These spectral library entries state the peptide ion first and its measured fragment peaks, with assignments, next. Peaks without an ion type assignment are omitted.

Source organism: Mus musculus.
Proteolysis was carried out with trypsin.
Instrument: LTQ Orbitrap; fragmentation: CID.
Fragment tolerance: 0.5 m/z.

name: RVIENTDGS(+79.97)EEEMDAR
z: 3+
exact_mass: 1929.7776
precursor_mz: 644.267
masses: [246.15, 361.23, 492.25, 493.17, 542.43, 609.74, 611.82, 621.24, 622.34, 671.17, 720.39, 736.80, 750.36, 751.29, 794.47, 828.38, 843.28]
heights: [3, 6, 7, 2, 6, 2, 100, 8, 2, 2, 12, 3, 3, 2, 2, 2, 6]
ann: ["y2", "y3", "y4", "y4 iso1", "b10-H3PO4++", "y10++", "p-H3PO4+++", "y5", "y5 iso1", "b12-H3PO4++", "b12++", "b13-H3PO4++", "y6", "y6 iso1", "b14-H3PO4++", "b7", "b14++"]
ID confidence: 0.99